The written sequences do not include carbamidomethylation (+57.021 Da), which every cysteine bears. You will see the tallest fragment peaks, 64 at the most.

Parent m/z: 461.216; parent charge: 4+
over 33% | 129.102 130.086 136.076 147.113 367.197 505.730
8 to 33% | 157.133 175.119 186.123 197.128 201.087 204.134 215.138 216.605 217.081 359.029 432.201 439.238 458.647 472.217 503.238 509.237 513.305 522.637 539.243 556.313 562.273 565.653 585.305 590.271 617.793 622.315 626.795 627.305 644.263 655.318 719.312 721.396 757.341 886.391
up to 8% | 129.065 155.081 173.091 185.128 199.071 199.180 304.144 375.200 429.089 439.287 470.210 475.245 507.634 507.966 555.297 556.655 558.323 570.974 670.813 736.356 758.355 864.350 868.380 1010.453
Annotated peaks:
m/z 129.102: y1-18
m/z 130.086: y1-17
m/z 136.076: Y immonium
m/z 147.113: y1
m/z 157.133: internal-IA-28
m/z 173.091: internal-AE-28
m/z 185.128: internal-IA
m/z 186.123: y2-18
m/z 199.071: internal-SE-18
m/z 201.087: internal-AE
m/z 204.134: y2
m/z 216.605: b3^2+
m/z 217.081: internal-SE
m/z 304.144: b2
m/z 367.197: y3
m/z 432.201: b3
m/z 439.238: b4-64
m/z 470.210: y8^2+
m/z 472.217: internal-AERD
m/z 475.245: a4
m/z 503.238: b4
m/z 505.730: y9^2+
m/z 539.243: y5
m/z 562.273: y10^2+
m/z 590.271: b5
m/z 617.793: y11-18^2+
m/z 626.795: y11^2+
m/z 655.318: b6-64
m/z 719.312: b6
m/z 1010.453: y9
Best hit: M(ox)RQASEIAERDGDYGK
Certainty: 99%
PTMs: oxidation on M1
Elemental formula: C74H120N24O29S
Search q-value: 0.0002
Neutral mass: 1840.835 Da
Order not shown by the fragments: M1-R2, E9-D11, G12-D13

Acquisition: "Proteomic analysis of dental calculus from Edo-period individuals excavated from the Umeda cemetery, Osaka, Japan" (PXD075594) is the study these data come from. For digestion, trypsin was used. MS instrument: Q Exactive Plus | fragmentation: HCD.